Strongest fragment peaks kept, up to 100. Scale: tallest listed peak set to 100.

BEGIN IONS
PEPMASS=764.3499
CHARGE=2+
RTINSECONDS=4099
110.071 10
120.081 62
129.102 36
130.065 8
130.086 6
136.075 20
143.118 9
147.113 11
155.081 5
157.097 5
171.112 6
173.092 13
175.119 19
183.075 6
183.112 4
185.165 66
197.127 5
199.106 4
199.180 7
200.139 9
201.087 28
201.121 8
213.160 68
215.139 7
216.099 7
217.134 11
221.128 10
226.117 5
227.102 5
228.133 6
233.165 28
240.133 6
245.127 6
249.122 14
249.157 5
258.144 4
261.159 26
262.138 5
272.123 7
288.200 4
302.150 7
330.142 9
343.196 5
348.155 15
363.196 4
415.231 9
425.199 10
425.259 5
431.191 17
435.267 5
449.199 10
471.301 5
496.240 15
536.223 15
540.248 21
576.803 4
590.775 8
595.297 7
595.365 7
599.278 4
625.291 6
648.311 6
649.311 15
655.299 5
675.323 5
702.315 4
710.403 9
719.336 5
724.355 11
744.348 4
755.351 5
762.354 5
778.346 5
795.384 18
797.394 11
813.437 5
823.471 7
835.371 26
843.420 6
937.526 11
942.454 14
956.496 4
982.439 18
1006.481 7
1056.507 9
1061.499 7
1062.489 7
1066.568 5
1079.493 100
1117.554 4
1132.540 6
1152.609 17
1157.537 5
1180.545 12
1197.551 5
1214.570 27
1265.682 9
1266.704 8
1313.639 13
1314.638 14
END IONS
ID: EAFTPFGEISNC(cam)R [99%]
Modified residues: carbamidomethylation on C12
Elemental formula: C66H98N18O22S
Precursor mass error: +1.9 ppm
Protein: RRM domain-containing protein (A0A7M7T9T2)
Organism: Nasonia vitripennis
Precursor neutral mass: 1526.685 Da
Residues the ladder does not order: E1-A2, N11-C12
Marked peaks: {"120.081": "immonium F", "173.092": "a2", "175.119": "y1", "183.075": "b2-H2O", "201.087": "b2", "302.150": "int. PFG", "330.142": "b3-H2O", "348.155": "b3", "431.191": "b4-H2O", "449.199": "b4", "536.223": "y4", "540.248": "y9^2", "590.775": "y10^2", "649.311": "y5", "655.299": "y11-H2O^2", "755.351": "precursor-H2O^2", "778.346": "y6", "835.371": "y7", "982.439": "y8", "1061.499": "b10-H2O", "1079.493": "b10", "1180.545": "y10"}
Probable co-eluting peptide: VLVGTNFAEVAYDK (2+), giving y1 147.113, b2 213.160, y2 262.138, y3 425.199, y4 496.240, y6 724.355, y7 795.384, y8 942.454, y11 1214.570, y12 1313.639

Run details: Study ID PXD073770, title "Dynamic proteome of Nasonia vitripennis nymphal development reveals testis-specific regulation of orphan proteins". Species: Nasonia vitripennis. Protease used: trypsin. Data acquired on Q Exactive HF.